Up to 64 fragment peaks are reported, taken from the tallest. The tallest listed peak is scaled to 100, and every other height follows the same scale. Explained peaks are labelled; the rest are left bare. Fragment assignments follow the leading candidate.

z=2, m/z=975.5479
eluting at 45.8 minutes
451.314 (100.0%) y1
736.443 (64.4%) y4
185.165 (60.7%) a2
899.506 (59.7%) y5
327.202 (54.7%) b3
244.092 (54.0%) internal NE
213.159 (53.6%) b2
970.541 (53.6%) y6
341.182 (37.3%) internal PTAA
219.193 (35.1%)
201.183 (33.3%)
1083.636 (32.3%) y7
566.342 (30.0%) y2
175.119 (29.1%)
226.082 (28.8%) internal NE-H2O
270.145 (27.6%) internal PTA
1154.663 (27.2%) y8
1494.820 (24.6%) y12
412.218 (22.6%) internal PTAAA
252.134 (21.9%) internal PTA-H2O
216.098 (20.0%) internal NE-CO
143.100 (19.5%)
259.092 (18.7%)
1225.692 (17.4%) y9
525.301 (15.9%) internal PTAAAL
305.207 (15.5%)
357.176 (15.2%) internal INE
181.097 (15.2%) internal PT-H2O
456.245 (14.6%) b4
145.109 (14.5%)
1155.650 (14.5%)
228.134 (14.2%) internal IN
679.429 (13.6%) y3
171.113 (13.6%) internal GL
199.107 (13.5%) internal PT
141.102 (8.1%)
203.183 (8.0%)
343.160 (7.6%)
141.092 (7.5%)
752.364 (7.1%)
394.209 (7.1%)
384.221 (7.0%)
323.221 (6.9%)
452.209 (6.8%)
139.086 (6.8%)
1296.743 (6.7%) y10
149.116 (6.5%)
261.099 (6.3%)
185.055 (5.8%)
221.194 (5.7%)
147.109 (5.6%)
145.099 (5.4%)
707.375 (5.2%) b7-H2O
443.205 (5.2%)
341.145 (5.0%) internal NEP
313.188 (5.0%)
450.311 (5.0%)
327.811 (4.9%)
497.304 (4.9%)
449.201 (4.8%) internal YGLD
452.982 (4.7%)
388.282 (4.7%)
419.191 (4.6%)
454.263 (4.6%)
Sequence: VINEPTAAALAYGLDK(itraq8)
Probability correct: 99%
Modifications: an iTRAQ 8-plex tag on K16; Explained intensity: 74%; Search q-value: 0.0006; Precursor neutral mass: 1949.081 Da

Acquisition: The protease here was trypsin. Acquisition was done on Q Exactive.